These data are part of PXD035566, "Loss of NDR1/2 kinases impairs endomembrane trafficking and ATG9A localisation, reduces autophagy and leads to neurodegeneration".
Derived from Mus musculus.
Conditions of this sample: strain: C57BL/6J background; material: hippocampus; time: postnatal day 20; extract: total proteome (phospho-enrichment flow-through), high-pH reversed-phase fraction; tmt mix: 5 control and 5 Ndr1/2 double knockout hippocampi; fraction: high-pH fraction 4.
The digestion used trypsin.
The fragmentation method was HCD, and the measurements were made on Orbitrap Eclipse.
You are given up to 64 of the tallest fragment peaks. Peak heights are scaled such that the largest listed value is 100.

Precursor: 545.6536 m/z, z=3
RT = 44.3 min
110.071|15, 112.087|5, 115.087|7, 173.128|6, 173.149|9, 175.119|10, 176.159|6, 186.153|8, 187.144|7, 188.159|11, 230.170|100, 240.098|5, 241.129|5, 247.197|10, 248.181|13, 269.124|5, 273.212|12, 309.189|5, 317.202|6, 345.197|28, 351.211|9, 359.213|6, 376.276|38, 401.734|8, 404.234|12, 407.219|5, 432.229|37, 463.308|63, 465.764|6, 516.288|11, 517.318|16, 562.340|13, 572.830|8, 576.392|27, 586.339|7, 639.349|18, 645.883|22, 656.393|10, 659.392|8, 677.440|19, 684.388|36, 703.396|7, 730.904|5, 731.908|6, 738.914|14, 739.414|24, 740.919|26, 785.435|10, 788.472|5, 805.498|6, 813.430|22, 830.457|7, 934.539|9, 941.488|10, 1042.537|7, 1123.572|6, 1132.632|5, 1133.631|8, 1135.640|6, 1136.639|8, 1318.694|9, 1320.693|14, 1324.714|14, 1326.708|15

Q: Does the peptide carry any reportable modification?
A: Yes. To report: a TMT 6/10/11-plex tag on the N-terminus and a TMT 6/10/11-plex tag on K10.

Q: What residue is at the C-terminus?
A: It is lysine (K).

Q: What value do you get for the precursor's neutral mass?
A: Using (m/z − 1.00728) × 3, the mass is 1633.939 Da.

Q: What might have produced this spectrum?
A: [TMT6plex]-DSLREQTLSK[TMT6plex]
Estimated confidence: secure
Lower-ranked matches: none

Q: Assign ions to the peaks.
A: 112.087 = imm. R-NH3, 230.170 = cleaved tag, 317.202 = a1, 345.197 = b1, 351.211 = b4^2, 376.276 = y1, 404.234 = a2, 407.219 = b5-NH3^2, 432.229 = b2, 463.308 = y2, 517.318 = a3, 576.392 = y3, 645.883 = y9^2, 677.440 = y4, 684.388 = b4-NH3, 788.472 = y5-NH3, 805.498 = y5, 813.430 = b5-NH3, 830.457 = b5, 934.539 = y6, 941.488 = b6-NH3, 1042.537 = b7-NH3

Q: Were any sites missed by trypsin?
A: Yes, 1: after R4.

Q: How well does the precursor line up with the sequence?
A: That is an error of -0.9 ppm, since the calculated m/z is 545.6541.

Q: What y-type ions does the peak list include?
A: y1, y2, y3, y4, y5, y6 and y9.

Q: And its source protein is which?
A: IQ motif and SEC7 domain-containing protein 1 (Iqsec1, Q8R0S2), residues 491 to 500.